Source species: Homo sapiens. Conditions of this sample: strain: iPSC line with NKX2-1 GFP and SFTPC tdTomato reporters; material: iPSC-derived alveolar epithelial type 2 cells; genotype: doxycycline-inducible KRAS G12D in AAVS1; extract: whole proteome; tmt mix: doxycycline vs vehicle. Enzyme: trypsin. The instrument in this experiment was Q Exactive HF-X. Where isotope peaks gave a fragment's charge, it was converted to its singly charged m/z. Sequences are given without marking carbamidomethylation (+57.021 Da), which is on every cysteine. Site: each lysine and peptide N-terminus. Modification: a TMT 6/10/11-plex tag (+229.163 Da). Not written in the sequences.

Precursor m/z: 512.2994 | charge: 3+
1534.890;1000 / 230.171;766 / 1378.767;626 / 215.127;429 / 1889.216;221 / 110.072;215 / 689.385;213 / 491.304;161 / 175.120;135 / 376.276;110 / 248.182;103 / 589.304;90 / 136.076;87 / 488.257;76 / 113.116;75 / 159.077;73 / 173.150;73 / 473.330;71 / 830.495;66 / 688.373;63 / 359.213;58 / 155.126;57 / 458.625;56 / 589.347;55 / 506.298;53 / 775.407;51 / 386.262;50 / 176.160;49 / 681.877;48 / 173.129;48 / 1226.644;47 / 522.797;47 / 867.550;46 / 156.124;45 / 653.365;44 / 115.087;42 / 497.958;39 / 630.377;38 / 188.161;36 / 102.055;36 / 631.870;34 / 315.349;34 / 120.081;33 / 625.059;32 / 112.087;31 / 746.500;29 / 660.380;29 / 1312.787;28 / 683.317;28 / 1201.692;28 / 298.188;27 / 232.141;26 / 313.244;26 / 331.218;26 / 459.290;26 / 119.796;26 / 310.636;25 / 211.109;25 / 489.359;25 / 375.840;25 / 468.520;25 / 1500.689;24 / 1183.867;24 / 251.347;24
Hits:
#1 EETVSLRKD: 0.90
Elemental formula: C60[13C]8H117N15[15N]2O22
Precursor error: -0.3 ppm
Intensity explained: 41%
Cleavages seen: 6 of 8
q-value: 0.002
Taxon: Homo sapiens
Observed mass: 1533.876 Da
Order not fixed by the main ion series: L6-R7, K8-D9
Interpreted peaks: Imm-E 102.06 | Imm-R-NH3 112.09 | whole tag 230.17 | a1 331.22 | b1 359.21 | b2 488.26 | y2 491.30 | precursor-H2O³⁺ 506.30 | b7²⁺ 522.80 | b3 589.30 | y3-NH3 630.38 | a4 660.38 | b4 688.37 | b5 775.41 | y5-NH3 830.50 | precursor 1534.89